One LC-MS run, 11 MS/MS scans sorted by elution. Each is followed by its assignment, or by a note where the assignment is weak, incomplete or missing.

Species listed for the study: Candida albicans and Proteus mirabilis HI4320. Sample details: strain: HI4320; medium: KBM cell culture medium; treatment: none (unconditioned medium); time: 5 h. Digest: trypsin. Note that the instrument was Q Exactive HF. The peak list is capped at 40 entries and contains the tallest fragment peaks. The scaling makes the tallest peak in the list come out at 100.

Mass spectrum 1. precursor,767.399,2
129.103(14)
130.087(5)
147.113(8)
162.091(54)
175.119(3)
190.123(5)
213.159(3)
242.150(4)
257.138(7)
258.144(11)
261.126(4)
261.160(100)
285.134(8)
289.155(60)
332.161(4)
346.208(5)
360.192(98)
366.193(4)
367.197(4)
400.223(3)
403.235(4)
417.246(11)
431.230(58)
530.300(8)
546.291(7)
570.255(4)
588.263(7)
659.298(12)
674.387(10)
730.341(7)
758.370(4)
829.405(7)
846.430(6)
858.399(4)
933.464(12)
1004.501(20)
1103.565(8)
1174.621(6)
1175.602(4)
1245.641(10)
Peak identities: y1 = 147.11; y3 = 346.21; y4 = 417.25; y5 = 546.29; y6 = 674.39; y8 = 846.43; y9 = 933.46; y10 = 1004.50; y11 = 1103.57; y13 = 1245.64; b2 = 289.16; b3 = 360.19; b4 = 431.23; b5 = 530.30; y1-H2O = 129.10; y1-NH3 = 130.09; y2-NH3 = 258.14; y4-NH3 = 400.22; y8-NH3 = 829.41; a2 = 261.16; a4 = 403.24; AAV internal = 242.15
Call: (+26.02)-VYAAVASGDKEAAQK
Assignment confidence: good
Alternatives: none
Mods: an acetaldehyde adduct on the N-terminus
Protein: Small ribosomal subunit protein bS20 (rpsT, B4F2T3)

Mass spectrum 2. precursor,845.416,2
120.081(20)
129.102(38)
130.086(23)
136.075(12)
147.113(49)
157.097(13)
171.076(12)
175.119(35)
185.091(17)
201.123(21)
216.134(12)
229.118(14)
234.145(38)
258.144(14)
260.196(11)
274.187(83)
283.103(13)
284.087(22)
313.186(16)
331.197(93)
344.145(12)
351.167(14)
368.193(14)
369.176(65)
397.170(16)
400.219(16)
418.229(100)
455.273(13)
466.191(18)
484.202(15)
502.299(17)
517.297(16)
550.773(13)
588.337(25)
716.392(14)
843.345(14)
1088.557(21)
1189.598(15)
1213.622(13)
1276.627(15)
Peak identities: y1 = 147.11; y2 = 234.15; y3 = 331.20; y4 = 418.23; y5 = 517.30; y6 = 588.34; y7 = 716.39; y11 = 1088.56; y12 = 1189.60; y13 = 1276.63; y1-H2O = 129.10; y1-NH3 = 130.09; y2-H2O = 216.13; y3-H2O = 313.19; y4-H2O = 400.22; b3-H2O = 283.10; b3-NH3 = 284.09; b4-NH3 = 397.17; b5-NH3 = 484.20; b9-H2O = 843.35; SP-CO internal = 157.10; SP internal = 185.09; LS internal = 201.12; DI internal = 229.12; GLS internal = 258.14
Call: QN(+0.98)GLSTGSDIQAVSPSK
Assignment confidence: firm
Alternatives: none
Mods: deamidation on N2
Elemental formula: C69H116N20O29
Protein: Lipoprotein (PMI2886, B4EZI8)

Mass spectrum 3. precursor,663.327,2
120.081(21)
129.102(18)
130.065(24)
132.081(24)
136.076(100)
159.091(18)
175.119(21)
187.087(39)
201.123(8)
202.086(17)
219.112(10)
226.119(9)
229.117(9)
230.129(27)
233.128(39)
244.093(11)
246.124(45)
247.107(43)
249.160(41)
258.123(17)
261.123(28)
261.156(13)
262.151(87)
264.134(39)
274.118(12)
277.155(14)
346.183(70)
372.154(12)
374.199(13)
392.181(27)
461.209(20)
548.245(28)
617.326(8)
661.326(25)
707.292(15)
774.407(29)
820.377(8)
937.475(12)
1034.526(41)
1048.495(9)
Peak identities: y1 = 175.12; y3 = 346.18; y4 = 461.21; y5 = 548.25; y6 = 661.33; y7 = 774.41; y8 = 937.48; y9 = 1034.53; b2-H2O = 274.12; b3-NH3 = 372.15; a2 = 264.13; immonium Y = 136.08
Call: QYPYLLSN(+0.98)GNR
Assignment confidence: firm
Alternatives: none
Mods: deamidation on N8
Elemental formula: C59H88N16O19
Protein: Aminopeptidase N (pepN, B4EVC1)

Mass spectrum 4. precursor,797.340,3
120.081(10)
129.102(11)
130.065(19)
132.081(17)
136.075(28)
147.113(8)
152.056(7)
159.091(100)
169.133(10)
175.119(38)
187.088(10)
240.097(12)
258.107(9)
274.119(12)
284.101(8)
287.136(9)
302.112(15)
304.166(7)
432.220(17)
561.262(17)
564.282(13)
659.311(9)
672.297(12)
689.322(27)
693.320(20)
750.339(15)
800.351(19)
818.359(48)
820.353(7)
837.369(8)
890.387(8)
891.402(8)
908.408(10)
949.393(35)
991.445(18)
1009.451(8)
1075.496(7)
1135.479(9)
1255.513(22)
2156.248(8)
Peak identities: y1 = 175.12; y2 = 304.17; y3 = 432.22; y4 = 561.26; y5 = 689.32; y6 = 818.36; y7 = 949.39; y8 = 1135.48; b5 = 564.28; b6 = 693.32; b7 = 750.34; b8 = 837.37; b9 = 908.41; b10 = 1009.45; b12 = 1255.51; y2-NH3 = 287.14; y5-NH3 = 672.30; y6-H2O = 800.35; b9-H2O = 890.39; b10-H2O = 991.45; a2 = 169.13; EQ-H2O internal = 240.10; EQ internal = 258.11; DW-CO internal = 274.12; DW internal = 302.11; immonium W = 159.09
Call: (+26.02)-IGETHEGSATMDWMEQEQER
Assignment confidence: good
Alternatives: none
Mods: an acetaldehyde adduct on the N-terminus
Protein: Elongation factor G (fusA, B4EYV7)

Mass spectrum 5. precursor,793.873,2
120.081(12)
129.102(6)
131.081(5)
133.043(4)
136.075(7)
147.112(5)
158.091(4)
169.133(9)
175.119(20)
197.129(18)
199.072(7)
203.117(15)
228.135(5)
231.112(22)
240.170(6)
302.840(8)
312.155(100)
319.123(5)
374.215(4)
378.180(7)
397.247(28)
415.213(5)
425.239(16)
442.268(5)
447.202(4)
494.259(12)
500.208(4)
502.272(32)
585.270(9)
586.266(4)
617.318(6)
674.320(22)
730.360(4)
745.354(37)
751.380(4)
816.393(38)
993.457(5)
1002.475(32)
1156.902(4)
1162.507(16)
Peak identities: y1 = 175.12; y3 = 374.22; y4 = 502.27; y6 = 674.32; y7 = 745.35; y8 = 816.39; y9 = 1002.48; y10 = 1162.51; b2 = 197.13; b3 = 312.16; b4 = 425.24; b5 = 585.27; y1-NH3 = 158.09; a2 = 169.13; a4 = 397.25; immonium C(cam) = 133.04
Call: (+26.02)-IGDLC(+57.02)WAAGDQQAR
Assignment confidence: good
Alternatives: none
Mods: an acetaldehyde adduct on the N-terminus and carbamidomethylation on C5
Protein: Pyruvate dehydrogenase E1 component (aceE, B4F0Y8)

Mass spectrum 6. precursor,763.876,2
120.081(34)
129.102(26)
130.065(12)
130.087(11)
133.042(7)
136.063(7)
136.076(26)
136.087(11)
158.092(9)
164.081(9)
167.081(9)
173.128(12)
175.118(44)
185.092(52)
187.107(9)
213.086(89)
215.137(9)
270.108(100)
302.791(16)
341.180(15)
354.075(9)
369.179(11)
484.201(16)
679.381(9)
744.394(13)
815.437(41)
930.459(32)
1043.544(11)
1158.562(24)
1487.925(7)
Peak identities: y1 = 175.12; y7 = 744.39; y8 = 815.44; y9 = 930.46; y10 = 1043.54; y11 = 1158.56; b2 = 213.09; b3 = 270.11; b4 = 369.18; b5 = 484.20; y1-NH3 = 158.09; a2 = 185.09; a4 = 341.18
Call: (+26.02)-DAGVDIDAGNALVDR
Assignment confidence: good
Alternatives: none
Mods: an acetaldehyde adduct on the N-terminus
Protein: Phosphoribosylformylglycinamidine cyclo-ligase (purM, B4EY89)

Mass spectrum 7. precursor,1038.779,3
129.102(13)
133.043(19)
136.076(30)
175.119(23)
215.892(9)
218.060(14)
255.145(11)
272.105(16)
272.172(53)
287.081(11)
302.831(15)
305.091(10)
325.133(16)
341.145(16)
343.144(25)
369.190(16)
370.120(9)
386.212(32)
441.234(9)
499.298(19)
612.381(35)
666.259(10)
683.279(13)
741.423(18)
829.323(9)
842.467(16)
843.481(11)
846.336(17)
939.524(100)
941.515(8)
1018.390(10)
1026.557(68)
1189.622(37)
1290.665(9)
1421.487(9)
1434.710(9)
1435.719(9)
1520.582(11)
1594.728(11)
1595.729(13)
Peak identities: y1 = 175.12; y2 = 272.17; y3 = 386.21; y4 = 499.30; y5 = 612.38; y6 = 741.42; y7 = 842.47; y8 = 939.52; y9 = 1026.56; y10 = 1189.62; y11 = 1290.67; y13 = 1434.71; y14 = 1594.73; b2 = 272.11; b3 = 343.14; b6 = 683.28; b7 = 846.34; b9 = 1018.39; b12 = 1421.49; b13 = 1520.58; y2-NH3 = 255.15; y3-NH3 = 369.19; b3-H2O = 325.13; b6-NH3 = 666.26; b7-NH3 = 829.32; C(+57.02)G internal = 218.06; C(+57.02)GS-H2O internal = 287.08; C(+57.02)GS internal = 305.09; PDQ internal = 341.15; PTEL internal = 441.23; immonium C(cam) = 133.04; immonium Y = 136.08; y13+i = 1435.72; y14+i = 1595.73
Call: C(+39.99)KAPDQYGDNC(+57.02)EVC(+57.02)GSTYSPTELINPR
Assignment confidence: fair
Alternatives: none

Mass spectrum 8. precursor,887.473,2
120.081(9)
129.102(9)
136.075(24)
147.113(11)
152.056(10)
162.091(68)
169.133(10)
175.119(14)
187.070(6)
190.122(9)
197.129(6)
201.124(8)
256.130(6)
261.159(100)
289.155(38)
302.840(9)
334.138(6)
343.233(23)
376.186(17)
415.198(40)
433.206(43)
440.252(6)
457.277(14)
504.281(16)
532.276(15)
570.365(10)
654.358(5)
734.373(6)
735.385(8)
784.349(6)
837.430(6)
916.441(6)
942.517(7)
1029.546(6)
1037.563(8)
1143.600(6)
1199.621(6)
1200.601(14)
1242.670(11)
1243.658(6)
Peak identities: y1 = 147.11; y3 = 343.23; y4 = 457.28; y5 = 570.37; y9 = 942.52; y10 = 1029.55; y11 = 1143.60; y12 = 1242.67; b2 = 289.16; b3 = 376.19; b4 = 433.21; b5 = 532.28; y1-H2O = 129.10; y4-NH3 = 440.25; b4-H2O = 415.20; a2 = 261.16; a5 = 504.28; PV-CO internal = 169.13; PV internal = 197.13; TV internal = 201.12; immonium Y = 136.08
Call: (+26.02)-VYSGVVNSGDTVLNPVK
Assignment confidence: good
Alternatives: none
Mods: an acetaldehyde adduct on the N-terminus
Protein: Elongation factor G (fusA, B4EYV7)

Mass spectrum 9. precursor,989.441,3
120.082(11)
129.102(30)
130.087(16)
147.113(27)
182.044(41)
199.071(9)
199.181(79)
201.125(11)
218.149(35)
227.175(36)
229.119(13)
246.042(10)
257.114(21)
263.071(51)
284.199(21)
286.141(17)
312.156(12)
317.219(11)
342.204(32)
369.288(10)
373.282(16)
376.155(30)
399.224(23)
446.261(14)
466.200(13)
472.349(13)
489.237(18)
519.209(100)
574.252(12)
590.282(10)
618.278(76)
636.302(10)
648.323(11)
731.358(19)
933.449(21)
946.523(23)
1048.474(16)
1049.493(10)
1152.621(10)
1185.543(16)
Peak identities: y1 = 147.11; y2 = 218.15; y3 = 317.22; y4 = 446.26; y6 = 648.32; y9 = 933.45; y10 = 1048.47; y11 = 1185.54; b2 = 227.18; b3 = 342.20; b4 = 489.24; b6 = 731.36; y1-H2O = 129.10; y1-NH3 = 130.09; y2-NH3 = 201.13; a2 = 199.18; GDI internal = 286.14; IDM(+15.99) internal = 376.16
Call: LIDM(+15.99)LEDSDDVQEVYHN(+0.98)GDISDEVAK
Assignment confidence: good
Alternatives: none
Mods: oxidation on M4 and deamidation on N17
Elemental formula: C124H192N30O52S
Protein: Probable transcriptional regulatory protein PMI1113 (PMI1113, B4ETP5)

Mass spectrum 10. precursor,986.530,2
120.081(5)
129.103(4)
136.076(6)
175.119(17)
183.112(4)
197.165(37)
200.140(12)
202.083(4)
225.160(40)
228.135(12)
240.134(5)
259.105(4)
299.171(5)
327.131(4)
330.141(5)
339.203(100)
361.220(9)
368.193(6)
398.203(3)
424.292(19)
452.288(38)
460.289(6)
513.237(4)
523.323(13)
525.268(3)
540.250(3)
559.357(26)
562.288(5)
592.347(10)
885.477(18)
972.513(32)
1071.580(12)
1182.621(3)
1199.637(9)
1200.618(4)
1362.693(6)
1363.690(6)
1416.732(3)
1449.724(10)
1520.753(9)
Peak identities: y1 = 175.12; y3 = 361.22; y4 = 460.29; y5 = 559.36; y8 = 885.48; y9 = 972.51; y10 = 1071.58; y11 = 1199.64; y12 = 1362.69; y13 = 1449.72; b2 = 225.16; b3 = 339.20; b4 = 452.29; b5 = 523.32; y11-NH3 = 1182.62; b6-H2O = 592.35; a2 = 197.17; a4 = 424.29; NI-CO internal = 200.14; NI internal = 228.14; NIA internal = 299.17; PND internal = 327.13; VSPN internal = 398.20; PNDVV internal = 525.27; immonium Y = 136.08; y12+i = 1363.69
Call: (+26.02)-VVNIASYQVSPNDVVSVR
Assignment confidence: good
Alternatives: none
Mods: an acetaldehyde adduct on the N-terminus
Protein: Small ribosomal subunit protein uS4 (rpsD, B4F1K8)

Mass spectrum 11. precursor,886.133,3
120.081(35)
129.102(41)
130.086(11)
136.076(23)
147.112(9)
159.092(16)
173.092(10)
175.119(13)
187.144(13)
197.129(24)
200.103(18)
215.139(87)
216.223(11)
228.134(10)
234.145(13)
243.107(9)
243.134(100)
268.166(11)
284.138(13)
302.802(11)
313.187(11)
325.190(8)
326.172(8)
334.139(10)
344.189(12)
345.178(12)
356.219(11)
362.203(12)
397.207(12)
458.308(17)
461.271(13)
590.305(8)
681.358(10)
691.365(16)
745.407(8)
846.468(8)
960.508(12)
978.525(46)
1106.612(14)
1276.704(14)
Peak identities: y1 = 147.11; y2 = 234.15; y3 = 362.20; y4 = 461.27; y6 = 681.36; y9 = 978.53; y10 = 1106.61; b2 = 243.13; b3 = 356.22; y1-H2O = 129.10; y1-NH3 = 130.09; y3-H2O = 344.19; y3-NH3 = 345.18; y3-NH3²⁺ = 173.09; y9-H2O = 960.51; a2 = 215.14; AQ internal = 200.10; VQ internal = 228.13; KPS internal = 313.19; DFA internal = 334.14; immonium F = 120.08; immonium Y = 136.08
Call: IELTAQYDFADLGIKPSLGYVQSK
Assignment confidence: good
Alternatives: none
Mods: none
Elemental formula: C122H190N28O38